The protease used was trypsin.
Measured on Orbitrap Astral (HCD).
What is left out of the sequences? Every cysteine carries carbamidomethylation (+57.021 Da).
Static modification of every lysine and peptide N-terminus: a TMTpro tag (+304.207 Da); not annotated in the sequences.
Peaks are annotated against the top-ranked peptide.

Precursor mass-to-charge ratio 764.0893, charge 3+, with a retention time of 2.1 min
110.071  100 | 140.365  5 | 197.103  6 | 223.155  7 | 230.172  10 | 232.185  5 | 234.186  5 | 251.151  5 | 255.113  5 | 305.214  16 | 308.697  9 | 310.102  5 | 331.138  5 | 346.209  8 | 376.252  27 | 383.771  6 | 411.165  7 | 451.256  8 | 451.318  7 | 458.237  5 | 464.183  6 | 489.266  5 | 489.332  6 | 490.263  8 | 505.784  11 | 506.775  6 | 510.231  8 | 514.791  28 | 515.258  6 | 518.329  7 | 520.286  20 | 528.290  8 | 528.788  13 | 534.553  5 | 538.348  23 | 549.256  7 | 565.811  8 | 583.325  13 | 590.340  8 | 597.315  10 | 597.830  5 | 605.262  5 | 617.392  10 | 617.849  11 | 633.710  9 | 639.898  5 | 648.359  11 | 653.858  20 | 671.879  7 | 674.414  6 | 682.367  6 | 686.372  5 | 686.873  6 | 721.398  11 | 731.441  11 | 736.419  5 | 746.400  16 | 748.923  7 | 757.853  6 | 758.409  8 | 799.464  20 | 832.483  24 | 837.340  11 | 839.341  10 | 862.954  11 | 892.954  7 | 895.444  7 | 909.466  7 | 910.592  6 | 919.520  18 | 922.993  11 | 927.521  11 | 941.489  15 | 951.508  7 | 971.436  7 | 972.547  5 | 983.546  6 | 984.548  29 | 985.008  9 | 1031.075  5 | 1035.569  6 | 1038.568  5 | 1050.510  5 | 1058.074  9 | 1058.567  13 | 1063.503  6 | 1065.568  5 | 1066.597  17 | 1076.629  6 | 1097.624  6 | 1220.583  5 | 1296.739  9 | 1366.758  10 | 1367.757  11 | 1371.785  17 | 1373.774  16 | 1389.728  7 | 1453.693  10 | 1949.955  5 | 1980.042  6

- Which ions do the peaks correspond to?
  110.071 imm. H
223.155 int HL-CO
251.151 int HL
305.214 cleaved tag
376.252 b1+
451.318 y1+
489.332 b2+
520.286 b8-NH3++
528.788 b8++
538.348 y2+
597.315 b9++
617.392 b3+
617.849 y8++
653.858 b10++
674.414 b4+
682.367 b11++
686.372 y9++
686.873 y9++ isotope
731.441 b5+
746.400 b12++
758.409 p-NH3+++
799.464 y4+
832.483 b6+
892.954 y14-NH3++
919.520 b7+
927.521 y5+
984.548 y6+
1038.568 b8-H2O+
1097.624 y7+

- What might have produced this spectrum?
  AIQGGTSHHLGQNFSK (very strong)

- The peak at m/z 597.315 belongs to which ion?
  The ion observed at m/z 597.315 is b9++. It represents the first 9 residues (AIQGGTSHH), charge 2+.

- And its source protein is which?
  Bifunctional glutamate/proline--tRNA ligase (EPRS1, P07814), residues 1235 to 1250.

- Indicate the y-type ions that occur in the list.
  y1, y2, y4, y5, y6, y7, y8 and y9.